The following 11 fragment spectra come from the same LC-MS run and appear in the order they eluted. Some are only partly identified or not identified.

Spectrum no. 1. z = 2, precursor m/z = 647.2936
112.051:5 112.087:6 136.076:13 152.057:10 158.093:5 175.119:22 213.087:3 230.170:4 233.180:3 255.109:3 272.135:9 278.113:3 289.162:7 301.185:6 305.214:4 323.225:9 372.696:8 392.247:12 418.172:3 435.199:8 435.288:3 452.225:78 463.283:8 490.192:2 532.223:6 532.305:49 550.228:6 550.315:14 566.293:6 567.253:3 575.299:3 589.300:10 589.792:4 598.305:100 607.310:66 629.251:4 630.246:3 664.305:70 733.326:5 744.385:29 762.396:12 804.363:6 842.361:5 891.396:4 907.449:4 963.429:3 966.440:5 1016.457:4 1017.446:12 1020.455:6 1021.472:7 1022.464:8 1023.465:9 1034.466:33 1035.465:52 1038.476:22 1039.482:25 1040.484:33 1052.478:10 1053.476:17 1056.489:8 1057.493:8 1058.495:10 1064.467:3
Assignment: [+304.2071]-SAS[+79.9663]PDYNR (prob. 0.99)
Explained intensity: 50% | Order not shown by the fragments: none
Interpreted peaks:
112.051 5 ?
112.087 6 R-NH3 immonium
136.076 13 Y immonium
152.057 10 ?
158.093 5 y1-NH3
175.119 22 y1
213.087 3 internal-PD
230.170 4 ?
233.180 3 ?
255.109 3 ?
272.135 9 y2-NH3
278.113 3 internal-YN
289.162 7 y2
301.185 6 ?
305.214 4 tag ion
323.225 9 ?
372.696 8 ?
392.247 12 b1
418.172 3 ?
435.199 8 y3-NH3
435.288 3 a2
452.225 78 y3
463.283 8 b2
490.192 2 internal-PDYN
532.223 6 ?
532.305 49 b3-H3PO4
550.228 6 y4-NH3
550.315 14 ?
566.293 6 ?
567.253 3 y4
575.299 3 ?
589.300 10 ?
589.792 4 ?
598.305 100 parent-H3PO4²⁺
607.310 66 ?
629.251 4 ?
630.246 3 ?
664.305 70 y5
733.326 5 y6-H3PO4
744.385 29 b5-H3PO4
762.396 12 ?
804.363 6 y7-H3PO4
842.361 5 b5
891.396 4 ?
907.449 4 b6-H3PO4
963.429 3 ?
966.440 5 ?
1016.457 4 ?
1017.446 12 ?
1020.455 6 ?
1021.472 7 ?
1022.464 8 ?
1023.465 9 ?
1034.466 33 ?
1035.465 52 ?
1038.476 22 ?
1039.482 25 ?
1040.484 33 ?
1052.478 10 ?
1053.476 17 ?
1056.489 8 ?
1057.493 8 ?
1058.495 10 ?
1064.467 3 ?

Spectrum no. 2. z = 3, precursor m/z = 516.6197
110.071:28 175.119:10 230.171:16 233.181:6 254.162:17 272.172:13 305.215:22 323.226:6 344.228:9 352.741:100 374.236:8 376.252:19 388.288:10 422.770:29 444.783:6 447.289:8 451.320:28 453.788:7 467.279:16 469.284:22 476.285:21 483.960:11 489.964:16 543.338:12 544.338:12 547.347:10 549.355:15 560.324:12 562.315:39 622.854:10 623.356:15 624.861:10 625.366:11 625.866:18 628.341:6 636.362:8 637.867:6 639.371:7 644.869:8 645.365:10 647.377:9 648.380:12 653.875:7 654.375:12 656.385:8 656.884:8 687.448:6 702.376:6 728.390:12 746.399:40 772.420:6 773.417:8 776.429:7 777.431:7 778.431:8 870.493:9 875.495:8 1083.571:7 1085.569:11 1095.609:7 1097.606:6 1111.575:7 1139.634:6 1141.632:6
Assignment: [+304.2071]-AADTT[+79.9663]PRK[+304.2071] (prob. 0.95)
Explained intensity: 34% | Order not shown by the fragments: T4-T5, P6-R7
Interpreted peaks:
110.071 28 ?
175.119 10 ?
230.171 16 ?
233.181 6 ?
254.162 17 ?
272.172 13 ?
305.215 22 tag ion
323.226 6 ?
344.228 9 y3-NH3²⁺
352.741 100 y3²⁺
374.236 8 ?
376.252 19 b1
388.288 10 ?
422.770 29 ?
444.783 6 y5-H3PO4²⁺
447.289 8 b2
451.320 28 y1
453.788 7 ?
467.279 16 ?
469.284 22 ?
476.285 21 ?
483.960 11 parent-H3PO4³⁺
489.964 16 ?
543.338 12 ?
544.338 12 ?
547.347 10 ?
549.355 15 ?
560.324 12 ?
562.315 39 b3
622.854 10 ?
623.356 15 ?
624.861 10 ?
625.366 11 ?
625.866 18 ?
628.341 6 ?
636.362 8 ?
637.867 6 ?
639.371 7 ?
644.869 8 ?
645.365 10 ?
647.377 9 ?
648.380 12 ?
653.875 7 ?
654.375 12 ?
656.385 8 ?
656.884 8 ?
687.448 6 y3-NH3
702.376 6 ?
728.390 12 ?
746.399 40 b5-H3PO4
772.420 6 ?
773.417 8 ?
776.429 7 ?
777.431 7 ?
778.431 8 ?
870.493 9 ?
875.495 8 ?
1083.571 7 ?
1085.569 11 ?
1095.609 7 ?
1097.606 6 ?
1111.575 7 ?
1139.634 6 ?
1141.632 6 ?

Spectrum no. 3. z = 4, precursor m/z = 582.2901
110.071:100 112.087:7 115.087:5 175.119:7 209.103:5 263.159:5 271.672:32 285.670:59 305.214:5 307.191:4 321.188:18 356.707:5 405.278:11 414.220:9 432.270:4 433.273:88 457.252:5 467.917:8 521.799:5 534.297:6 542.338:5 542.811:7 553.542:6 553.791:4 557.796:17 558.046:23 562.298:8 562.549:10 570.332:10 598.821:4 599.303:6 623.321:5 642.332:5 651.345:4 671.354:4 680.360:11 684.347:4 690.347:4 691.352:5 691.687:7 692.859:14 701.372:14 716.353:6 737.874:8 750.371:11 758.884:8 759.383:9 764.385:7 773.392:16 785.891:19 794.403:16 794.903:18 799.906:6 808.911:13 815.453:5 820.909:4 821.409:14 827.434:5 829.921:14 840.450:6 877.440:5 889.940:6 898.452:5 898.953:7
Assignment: [+304.2071]-QHAADTSEARPFRGS[+79.9663]VGR (prob. 0.85)
Explained intensity: 62% | Order not shown by the fragments: T6-G17
Interpreted peaks:
110.071 100 H immonium
112.087 7 R-NH3 immonium
115.087 5 ?
175.119 7 y1
209.103 5 internal-HA
263.159 5 ?
271.672 32 ?
285.670 59 b2²⁺
305.214 5 tag ion
307.191 4 ?
321.188 18 b3²⁺
356.707 5 b4²⁺
405.278 11 a1
414.220 9 b5²⁺
432.270 4 ?
433.273 88 b1
457.252 5 y5-H3PO4
467.917 8 ?
521.799 5 ?
534.297 6 ?
542.338 5 a2
542.811 7 y10-H3PO4²⁺
553.542 6 ?
553.791 4 ?
557.796 17 parent-H3PO4⁴⁺
558.046 23 parent-H3PO4⁴⁺ M+1
562.298 8 ?
562.549 10 ?
570.332 10 b2
598.821 4 ?
599.303 6 ?
623.321 5 ?
642.332 5 ?
651.345 4 ?
671.354 4 ?
680.360 11 ?
684.347 4 ?
690.347 4 ?
691.352 5 ?
691.687 7 ?
692.859 14 ?
701.372 14 y13-H3PO4²⁺
716.353 6 ?
737.874 8 ?
750.371 11 ?
758.884 8 y14-H3PO4²⁺
759.383 9 y14-H3PO4²⁺ M+1
764.385 7 ?
773.392 16 ?
785.891 19 ?
794.403 16 y15-H3PO4²⁺
794.903 18 y15-H3PO4²⁺ M+1
799.906 6 ?
808.911 13 ?
815.453 5 ?
820.909 4 ?
821.409 14 ?
827.434 5 b5
829.921 14 y16-H3PO4²⁺
840.450 6 ?
877.440 5 ?
889.940 6 ?
898.452 5 y17-H3PO4²⁺
898.953 7 y17-H3PO4²⁺ M+1

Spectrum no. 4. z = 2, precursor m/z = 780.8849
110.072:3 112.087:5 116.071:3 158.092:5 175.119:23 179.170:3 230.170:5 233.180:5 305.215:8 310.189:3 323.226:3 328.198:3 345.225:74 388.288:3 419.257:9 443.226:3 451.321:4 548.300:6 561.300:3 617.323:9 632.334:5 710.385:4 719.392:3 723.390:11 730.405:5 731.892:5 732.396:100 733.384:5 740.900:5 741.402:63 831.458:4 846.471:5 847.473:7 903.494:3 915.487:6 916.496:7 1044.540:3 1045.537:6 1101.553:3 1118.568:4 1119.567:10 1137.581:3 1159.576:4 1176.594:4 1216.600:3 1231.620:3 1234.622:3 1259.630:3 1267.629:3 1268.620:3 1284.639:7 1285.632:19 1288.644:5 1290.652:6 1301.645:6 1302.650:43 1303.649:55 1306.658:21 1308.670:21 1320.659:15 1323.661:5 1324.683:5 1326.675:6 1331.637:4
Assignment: [+304.2071]-NES[+79.9663]LTATDGLR (prob. 0.99)
Explained intensity: 29% | Order not shown by the fragments: T7-D8, G9-L10
Interpreted peaks:
110.072 3 ?
112.087 5 R-NH3 immonium
116.071 3 ?
158.092 5 y1-NH3
175.119 23 y1
179.170 3 ?
230.170 5 ?
233.180 5 ?
305.215 8 tag ion
310.189 3 ?
323.226 3 ?
328.198 3 y3-NH3
345.225 74 y3
388.288 3 ?
419.257 9 b1
443.226 3 y4-NH3
451.321 4 ?
548.300 6 b2
561.300 3 y5
617.323 9 b3-H3PO4
632.334 5 y6
710.385 4 ?
719.392 3 ?
723.390 11 ?
730.405 5 b4-H3PO4
731.892 5 parent-H3PO4²⁺
732.396 100 ?
733.384 5 y7
740.900 5 ?
741.402 63 ?
831.458 4 b5-H3PO4
846.471 5 y8
847.473 7 ?
903.494 3 ?
915.487 6 y9-H3PO4
916.496 7 y9-H3PO4 M+1
1044.540 3 y10-H3PO4
1045.537 6 ?
1101.553 3 ?
1118.568 4 b8-H3PO4
1119.567 10 ?
1137.581 3 ?
1159.576 4 ?
1176.594 4 ?
1216.600 3 ?
1231.620 3 ?
1234.622 3 ?
1259.630 3 ?
1267.629 3 ?
1268.620 3 ?
1284.639 7 ?
1285.632 19 ?
1288.644 5 ?
1290.652 6 ?
1301.645 6 ?
1302.650 43 ?
1303.649 55 ?
1306.658 21 ?
1308.670 21 ?
1320.659 15 ?
1323.661 5 ?
1324.683 5 ?
1326.675 6 ?
1331.637 4 ?

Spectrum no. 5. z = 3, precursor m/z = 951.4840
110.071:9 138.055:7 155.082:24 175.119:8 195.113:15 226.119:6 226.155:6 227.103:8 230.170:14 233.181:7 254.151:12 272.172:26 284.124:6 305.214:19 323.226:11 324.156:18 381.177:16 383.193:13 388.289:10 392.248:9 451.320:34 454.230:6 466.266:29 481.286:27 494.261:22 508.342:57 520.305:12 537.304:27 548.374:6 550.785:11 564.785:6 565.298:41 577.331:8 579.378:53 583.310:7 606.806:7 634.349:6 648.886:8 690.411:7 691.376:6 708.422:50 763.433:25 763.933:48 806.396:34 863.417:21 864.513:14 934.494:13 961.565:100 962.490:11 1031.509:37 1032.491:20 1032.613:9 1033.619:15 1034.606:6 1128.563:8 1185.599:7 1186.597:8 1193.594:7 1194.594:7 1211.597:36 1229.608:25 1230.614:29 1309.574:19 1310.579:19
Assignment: [+304.2071]-SQGGGDGVS[+79.9663]PTPPEGLAPGVEAGK[+304.2071] (prob. 0.98)
Explained intensity: 70% | Order not shown by the fragments: S9-T11, P12-L16, G19-V20
Interpreted peaks:
110.071 9 ?
138.055 7 ?
155.082 24 internal-PG
175.119 8 ?
195.113 15 internal-PP
226.119 6 internal-APG
226.155 6 ?
227.103 8 internal-PE
230.170 14 ?
233.181 7 ?
254.151 12 internal-PGV
272.172 26 ?
284.124 6 internal-PEG
305.214 19 tag ion
323.226 11 ?
324.156 18 internal-PPE
381.177 16 internal-PPEG
383.193 13 internal-PGVE
388.289 10 ?
392.248 9 b1
451.320 34 y1
454.230 6 internal-PGVEA
466.266 29 ?
481.286 27 y7²⁺
494.261 22 internal-PPEGL
508.342 57 y2
520.305 12 b2
537.304 27 ?
548.374 6 ?
550.785 11 ?
564.785 6 ?
565.298 41 internal-PPEGLA
577.331 8 b3
579.378 53 y3
583.310 7 ?
606.806 7 ?
634.349 6 b4
648.886 8 ?
690.411 7 y4-H2O
691.376 6 b5
708.422 50 y4
763.433 25 y13²⁺
763.933 48 ?
806.396 34 b6
863.417 21 b7
864.513 14 y6
934.494 13 a8
961.565 100 y7
962.490 11 b8
1031.509 37 b9-H3PO4
1032.491 20 ?
1032.613 9 y8
1033.619 15 ?
1034.606 6 ?
1128.563 8 b10-H3PO4
1185.599 7 ?
1186.597 8 ?
1193.594 7 ?
1194.594 7 ?
1211.597 36 ?
1229.608 25 b11-H3PO4
1230.614 29 b11-H3PO4 M+1
1309.574 19 b11-H2O
1310.579 19 b11-H2O M+1

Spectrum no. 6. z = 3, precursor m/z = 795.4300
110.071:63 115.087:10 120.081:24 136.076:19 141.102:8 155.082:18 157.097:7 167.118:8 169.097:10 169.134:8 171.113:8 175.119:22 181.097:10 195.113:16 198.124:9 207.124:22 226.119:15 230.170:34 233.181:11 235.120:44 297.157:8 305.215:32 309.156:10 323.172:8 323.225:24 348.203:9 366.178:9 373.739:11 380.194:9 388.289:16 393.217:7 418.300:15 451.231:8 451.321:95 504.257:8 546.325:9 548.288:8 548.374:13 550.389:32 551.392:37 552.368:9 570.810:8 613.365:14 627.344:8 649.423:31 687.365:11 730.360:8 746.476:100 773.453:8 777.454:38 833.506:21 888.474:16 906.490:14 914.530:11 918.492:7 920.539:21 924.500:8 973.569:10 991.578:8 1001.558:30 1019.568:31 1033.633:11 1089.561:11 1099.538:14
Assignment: [+304.2071]-LGS[+79.9663]SSTSIPHLSSPPTK[+304.2071] (prob. 0.30) or [+304.2071]-LGSS[+79.9663]STSIPHLSSPPTK[+304.2071] (prob. 0.30) or [+304.2071]-LGSSS[+79.9663]TSIPHLSSPPTK[+304.2071] (prob. 0.20) or [+304.2071]-LGSSST[+79.9663]SIPHLSSPPTK[+304.2071] (prob. 0.10)
The peaks do not settle the modification site.
Interpreted peaks under the best match:
110.071 63 H immonium
115.087 10 ?
120.081 24 ?
136.076 19 ?
141.102 8 ?
155.082 18 ?
157.097 7 ?
167.118 8 ?
169.097 10 ?
169.134 8 ?
171.113 8 ?
175.119 22 ?
181.097 10 ?
195.113 16 ?
198.124 9 ?
207.124 22 ?
226.119 15 ?
230.170 34 ?
233.181 11 ?
235.120 44 ?
297.157 8 ?
305.215 32 tag ion
309.156 10 ?
323.172 8 ?
323.225 24 ?
348.203 9 internal-IPH
366.178 9 ?
373.739 11 y4²⁺
380.194 9 ?
388.289 16 ?
393.217 7 ?
418.300 15 b1
451.231 8 ?
451.321 95 y1
504.257 8 ?
546.325 9 ?
548.288 8 ?
548.374 13 ?
550.389 32 ?
551.392 37 ?
552.368 9 y2
570.810 8 ?
613.365 14 ?
627.344 8 b10-H3PO4²⁺
649.423 31 y3
687.365 11 ?
730.360 8 ?
746.476 100 y4
773.453 8 ?
777.454 38 ?
833.506 21 y5
888.474 16 ?
906.490 14 b7-H3PO4
914.530 11 ?
918.492 7 b16-H3PO4²⁺
920.539 21 y6
924.500 8 ?
973.569 10 ?
991.578 8 ?
1001.558 30 ?
1019.568 31 b8-H3PO4
1033.633 11 y7
1089.561 11 ?
1099.538 14 b8-H2O

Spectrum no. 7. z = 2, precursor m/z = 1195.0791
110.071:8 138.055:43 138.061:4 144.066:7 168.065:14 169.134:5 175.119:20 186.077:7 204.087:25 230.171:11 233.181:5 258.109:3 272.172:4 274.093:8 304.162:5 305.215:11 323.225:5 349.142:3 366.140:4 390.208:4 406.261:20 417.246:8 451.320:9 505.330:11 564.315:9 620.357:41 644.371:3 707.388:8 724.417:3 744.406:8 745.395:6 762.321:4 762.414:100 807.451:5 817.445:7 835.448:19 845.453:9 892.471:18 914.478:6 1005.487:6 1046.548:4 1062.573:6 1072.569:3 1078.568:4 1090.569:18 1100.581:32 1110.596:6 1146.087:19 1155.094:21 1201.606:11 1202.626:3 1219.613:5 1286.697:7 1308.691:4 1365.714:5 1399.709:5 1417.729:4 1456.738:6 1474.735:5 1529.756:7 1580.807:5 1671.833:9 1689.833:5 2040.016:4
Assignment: [+304.2071]-TVDSQGPTPVC[+57.0215]T[+79.9663]PTFLER (prob. 0.99)
Explained intensity: 56% | Order not shown by the fragments: P7-T8, P9-V10, C11-T12, P13-T14
Interpreted peaks:
110.071 8 ?
138.055 43 ?
138.061 4 ?
144.066 7 ?
168.065 14 ?
169.134 5 ?
175.119 20 y1
186.077 7 ?
204.087 25 ?
230.171 11 ?
233.181 5 ?
258.109 3 ?
272.172 4 ?
274.093 8 ?
304.162 5 y2
305.215 11 tag ion
323.225 5 ?
349.142 3 ?
366.140 4 ?
390.208 4 ?
406.261 20 b1
417.246 8 y3
451.320 9 ?
505.330 11 b2
564.315 9 y4
620.357 41 b3
644.371 3 ?
707.388 8 b4
724.417 3 ?
744.406 8 y6-H2O
745.395 6 y6-NH3
762.321 4 ?
762.414 100 y6
807.451 5 a5
817.445 7 b5-H2O
835.448 19 b5
845.453 9 y7-H3PO4
892.471 18 b6
914.478 6 ?
1005.487 6 y8-H3PO4
1046.548 4 ?
1062.573 6 a8
1072.569 3 b8-H2O
1078.568 4 ?
1090.569 18 b8
1100.581 32 ?
1110.596 6 ?
1146.087 19 parent-H3PO4²⁺
1155.094 21 ?
1201.606 11 y10-H3PO4
1202.626 3 ?
1219.613 5 ?
1286.697 7 b10
1308.691 4 ?
1365.714 5 ?
1399.709 5 y12-H3PO4
1417.729 4 ?
1456.738 6 ?
1474.735 5 ?
1529.756 7 b12-H3PO4
1580.807 5 ?
1671.833 9 ?
1689.833 5 ?
2040.016 4 ?

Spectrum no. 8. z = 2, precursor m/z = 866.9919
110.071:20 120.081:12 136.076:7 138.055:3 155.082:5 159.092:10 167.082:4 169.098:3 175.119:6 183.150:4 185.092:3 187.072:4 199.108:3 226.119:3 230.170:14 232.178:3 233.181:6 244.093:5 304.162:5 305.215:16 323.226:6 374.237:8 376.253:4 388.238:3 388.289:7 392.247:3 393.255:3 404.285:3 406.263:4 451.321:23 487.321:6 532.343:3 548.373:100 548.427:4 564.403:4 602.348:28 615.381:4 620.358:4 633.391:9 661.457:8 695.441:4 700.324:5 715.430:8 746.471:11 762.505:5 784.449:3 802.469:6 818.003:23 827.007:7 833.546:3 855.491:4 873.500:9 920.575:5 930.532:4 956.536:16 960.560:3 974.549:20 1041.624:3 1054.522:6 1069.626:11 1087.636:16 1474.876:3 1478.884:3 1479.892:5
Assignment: [+304.2071]-S[+79.9663]IDISATIPK[+304.2071] (prob. 0.99)
Explained intensity: 52% | Order not shown by the fragments: S1-D3
Interpreted peaks:
110.071 20 ?
120.081 12 ?
136.076 7 ?
138.055 3 ?
155.082 5 ?
159.092 10 ?
167.082 4 ?
169.098 3 ?
175.119 6 ?
183.150 4 ?
185.092 3 ?
187.072 4 ?
199.108 3 ?
226.119 3 ?
230.170 14 ?
232.178 3 ?
233.181 6 ?
244.093 5 ?
304.162 5 ?
305.215 16 tag ion
323.226 6 ?
374.237 8 ?
376.253 4 ?
388.238 3 ?
388.289 7 ?
392.247 3 ?
393.255 3 ?
404.285 3 ?
406.263 4 ?
451.321 23 y1
487.321 6 b2-H3PO4
532.343 3 ?
548.373 100 y2
548.427 4 ?
564.403 4 ?
602.348 28 b3-H3PO4
615.381 4 ?
620.358 4 ?
633.391 9 ?
661.457 8 y3
695.441 4 ?
700.324 5 b3
715.430 8 b4-H3PO4
746.471 11 ?
762.505 5 y4
784.449 3 ?
802.469 6 b5-H3PO4
818.003 23 parent-H3PO4²⁺
827.007 7 ?
833.546 3 y5
855.491 4 ?
873.500 9 b6-H3PO4
920.575 5 y6
930.532 4 ?
956.536 16 ?
960.560 3 ?
974.549 20 b7-H3PO4
1041.624 3 ?
1054.522 6 b7-H2O
1069.626 11 ?
1087.636 16 b8-H3PO4
1474.876 3 ?
1478.884 3 ?
1479.892 5 ?

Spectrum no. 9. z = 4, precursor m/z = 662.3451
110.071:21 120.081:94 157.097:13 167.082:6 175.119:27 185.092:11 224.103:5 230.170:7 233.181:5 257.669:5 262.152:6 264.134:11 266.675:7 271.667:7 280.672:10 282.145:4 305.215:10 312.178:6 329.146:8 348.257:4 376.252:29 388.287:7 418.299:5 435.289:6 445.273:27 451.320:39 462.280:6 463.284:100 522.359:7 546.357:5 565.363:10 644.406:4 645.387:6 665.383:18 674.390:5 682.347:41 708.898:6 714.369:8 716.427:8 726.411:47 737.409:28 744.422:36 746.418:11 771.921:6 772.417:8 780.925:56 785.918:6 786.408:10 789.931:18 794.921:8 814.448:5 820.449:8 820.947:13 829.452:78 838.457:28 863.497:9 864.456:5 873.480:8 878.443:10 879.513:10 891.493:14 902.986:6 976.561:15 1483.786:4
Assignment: [+304.2071]-ASPPSFPSGSPVLRLS[+79.9663]PC[+57.0215]LHR (prob. 0.98)
Explained intensity: 72% | Order not shown by the fragments: P3-S5, P7-S10, P11-S16, P17-L19
Interpreted peaks:
110.071 21 H immonium
120.081 94 F immonium
157.097 13 internal-SP-CO
167.082 6 internal-SP-H2O
175.119 27 y1
185.092 11 internal-SP
224.103 5 ?
230.170 7 ?
233.181 5 ?
257.669 5 ?
262.152 6 ?
264.134 11 internal-SPP-H2O
266.675 7 ?
271.667 7 ?
280.672 10 ?
282.145 4 internal-SPP
305.215 10 tag ion
312.178 6 y2
329.146 8 internal-PSGS
348.257 4 a1
376.252 29 b1
388.287 7 ?
418.299 5 ?
435.289 6 a2
445.273 27 b2-H2O
451.320 39 ?
462.280 6 ?
463.284 100 b2
522.359 7 ?
546.357 5 ?
565.363 10 ?
644.406 4 ?
645.387 6 ?
665.383 18 y11-H3PO4²⁺
674.390 5 ?
682.347 41 y5
708.898 6 y12-H3PO4²⁺
714.369 8 y11²⁺
716.427 8 a5
726.411 47 b5-H2O
737.409 28 y13-H3PO4²⁺
744.422 36 b5
746.418 11 ?
771.921 6 ?
772.417 8 ?
780.925 56 y14-H3PO4²⁺
785.918 6 ?
786.408 10 ?
789.931 18 ?
794.921 8 ?
814.448 5 ?
820.449 8 ?
820.947 13 ?
829.452 78 y15-H3PO4²⁺
838.457 28 ?
863.497 9 a6
864.456 5 y7-H3PO4
873.480 8 b6-H2O
878.443 10 y15²⁺
879.513 10 ?
891.493 14 b6
902.986 6 y16-H3PO4²⁺
976.561 15 ?
1483.786 4 ?

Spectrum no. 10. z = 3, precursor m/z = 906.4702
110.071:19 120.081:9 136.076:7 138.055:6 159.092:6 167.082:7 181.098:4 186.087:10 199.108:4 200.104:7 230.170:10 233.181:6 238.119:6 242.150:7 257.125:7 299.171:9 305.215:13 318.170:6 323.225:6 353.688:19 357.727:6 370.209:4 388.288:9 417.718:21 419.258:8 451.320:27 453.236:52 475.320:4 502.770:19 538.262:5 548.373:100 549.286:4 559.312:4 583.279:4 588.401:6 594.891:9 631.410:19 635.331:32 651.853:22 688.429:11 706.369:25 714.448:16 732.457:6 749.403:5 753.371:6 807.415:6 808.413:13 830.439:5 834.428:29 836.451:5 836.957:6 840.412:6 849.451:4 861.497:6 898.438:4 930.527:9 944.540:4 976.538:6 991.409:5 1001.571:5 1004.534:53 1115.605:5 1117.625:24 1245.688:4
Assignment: [+304.2071]-NSEAQAVIQGALNASETT[+79.9663]PK[+304.2071] (prob. 0.95)
Explained intensity: 51% | Order not shown by the fragments: S2-E3, A6-V7, G10-E16, T17-T18
Interpreted peaks:
110.071 19 ?
120.081 9 ?
136.076 7 ?
138.055 6 ?
159.092 6 ?
167.082 7 ?
181.098 4 ?
186.087 10 internal-QG
199.108 4 ?
200.104 7 internal-AQ
230.170 10 ?
233.181 6 ?
238.119 6 ?
242.150 7 internal-IQ
257.125 7 internal-QGA
299.171 9 internal-QAV
305.215 13 tag ion
318.170 6 ?
323.225 6 ?
353.688 19 ?
357.727 6 ?
370.209 4 internal-AQAV
388.288 9 ?
417.718 21 ?
419.258 8 b1
451.320 27 y1
453.236 52 ?
475.320 4 ?
502.770 19 ?
538.262 5 ?
548.373 100 y2
549.286 4 ?
559.312 4 ?
583.279 4 ?
588.401 6 ?
594.891 9 ?
631.410 19 y3-H3PO4
635.331 32 b3
651.853 22 ?
688.429 11 ?
706.369 25 b4
714.448 16 ?
732.457 6 y4-H3PO4
749.403 5 ?
753.371 6 ?
807.415 6 ?
808.413 13 ?
830.439 5 y4
834.428 29 b5
836.451 5 ?
836.957 6 ?
840.412 6 ?
849.451 4 ?
861.497 6 y5-H3PO4
898.438 4 ?
930.527 9 ?
944.540 4 ?
976.538 6 a7
991.409 5 ?
1001.571 5 ?
1004.534 53 b7
1115.605 5 ?
1117.625 24 b8
1245.688 4 b9

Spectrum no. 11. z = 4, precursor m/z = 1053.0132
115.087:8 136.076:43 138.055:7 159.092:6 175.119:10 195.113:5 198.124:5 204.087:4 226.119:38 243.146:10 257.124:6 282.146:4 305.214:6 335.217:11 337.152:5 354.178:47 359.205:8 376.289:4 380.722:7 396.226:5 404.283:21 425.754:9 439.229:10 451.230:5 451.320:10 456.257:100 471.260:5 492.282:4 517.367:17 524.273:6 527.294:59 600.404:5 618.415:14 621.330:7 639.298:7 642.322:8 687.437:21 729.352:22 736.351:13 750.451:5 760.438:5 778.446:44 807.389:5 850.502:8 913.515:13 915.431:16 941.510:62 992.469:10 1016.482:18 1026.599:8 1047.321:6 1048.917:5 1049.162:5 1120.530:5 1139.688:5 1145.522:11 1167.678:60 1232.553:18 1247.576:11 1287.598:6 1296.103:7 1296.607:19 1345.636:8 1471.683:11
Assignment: [+304.2071]-VLTC[+57.0215]YLLPQQPPPSLEDAGQQGS[+79.9663]LSETWSDAPPSR (prob. 0.90) or [+304.2071]-VLTC[+57.0215]YLLPQQPPPS[+79.9663]LEDAGQQGSLSETWSDAPPSR (prob. 0.05)
The peaks do not settle the modification site.
Explained intensity: 82% | Order not shown by the fragments: P8-S23, P33-S34
Interpreted peaks under the best match:
115.087 8 ?
136.076 43 Y immonium
138.055 7 ?
159.092 6 W immonium
175.119 10 y1
195.113 5 internal-PP
198.124 5 internal-PQ-CO
204.087 4 ?
226.119 38 internal-PQ
243.146 10 ?
257.124 6 internal-QQ
282.146 4 internal-PPS
305.214 6 tag ion
335.217 11 ?
337.152 5 ?
354.178 47 internal-PQQ
359.205 8 y3
376.289 4 a1
380.722 7 ?
396.226 5 ?
404.283 21 b1
425.754 9 ?
439.229 10 y4-NH3
451.230 5 internal-PQQP
451.320 10 ?
456.257 100 y4
471.260 5 ?
492.282 4 internal-PPPSL
517.367 17 b2
524.273 6 internal-PPSLE
527.294 59 y5
600.404 5 b3-H2O
618.415 14 b3
621.330 7 ?
639.298 7 internal-PPSLED
642.322 8 y6
687.437 21 ?
729.352 22 y7
736.351 13 y14-H3PO4²⁺
750.451 5 a4
760.438 5 b4-H2O
778.446 44 b4
807.389 5 ?
850.502 8 ?
913.515 13 a5
915.431 16 y8
941.510 62 b5
992.469 10 ?
1016.482 18 y9
1026.599 8 ?
1047.321 6 ?
1048.917 5 ?
1049.162 5 ?
1120.530 5 ?
1139.688 5 a7
1145.522 11 y10
1167.678 60 b7
1232.553 18 y11
1247.576 11 y24-H3PO4²⁺
1287.598 6 ?
1296.103 7 y25-H3PO4²⁺
1296.607 19 y25-H3PO4²⁺ M+1
1345.636 8 y12
1471.683 11 y14-H3PO4

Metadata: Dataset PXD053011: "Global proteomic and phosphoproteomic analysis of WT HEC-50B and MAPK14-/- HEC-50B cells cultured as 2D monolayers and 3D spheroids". The origin of the sample is Homo sapiens. Experimental condition: strain: HEC-50B; material: cells; time: 12 days culture; extract: phosphopeptides (Fe-NTA enrichment); mixed conditions: wild type and MAPK14 knockout, 2D monolayer and 3D spheroid; fraction: 3. The digestion used trypsin. Setup: Orbitrap Exploris 480, HCD.